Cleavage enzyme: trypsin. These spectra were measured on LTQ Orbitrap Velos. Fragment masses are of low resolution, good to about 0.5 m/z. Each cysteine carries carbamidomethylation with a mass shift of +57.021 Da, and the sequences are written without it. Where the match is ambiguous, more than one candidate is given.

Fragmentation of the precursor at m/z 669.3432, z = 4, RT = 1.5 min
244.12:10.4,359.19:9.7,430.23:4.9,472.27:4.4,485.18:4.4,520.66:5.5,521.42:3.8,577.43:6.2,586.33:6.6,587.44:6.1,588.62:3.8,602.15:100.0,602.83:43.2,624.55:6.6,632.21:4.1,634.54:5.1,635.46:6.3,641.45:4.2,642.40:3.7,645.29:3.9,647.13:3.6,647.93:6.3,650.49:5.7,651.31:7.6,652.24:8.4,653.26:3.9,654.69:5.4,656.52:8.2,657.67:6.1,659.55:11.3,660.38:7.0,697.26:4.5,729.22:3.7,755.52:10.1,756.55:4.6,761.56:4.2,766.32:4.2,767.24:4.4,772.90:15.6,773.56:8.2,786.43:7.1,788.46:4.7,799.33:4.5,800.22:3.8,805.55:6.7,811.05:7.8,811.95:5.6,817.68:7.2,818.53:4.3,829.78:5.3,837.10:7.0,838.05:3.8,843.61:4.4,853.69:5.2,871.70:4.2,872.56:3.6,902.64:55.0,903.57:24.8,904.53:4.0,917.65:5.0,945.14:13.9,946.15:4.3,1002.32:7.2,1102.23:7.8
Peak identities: y2 (244.12) | y3 (359.19) | y4 (472.27) | y5 (586.33) | y7 (786.43) | y13(2+) (761.56) | y16(2+) (917.65) | b4 (430.23) | b14(2+) (755.52) | b15(2+) (837.10) | b17(2+) (945.14) | b20(2+) (1102.23)
Sequences that fit:
1. STLKPEGQQALDQLYSQ(+0.98)LSNLDPK (prob. 0.80)
2. STLKPEGQQALDQ(+0.98)LYSQLSNLDPK (prob. 0.10)
Same sequence; the site is what is uncertain.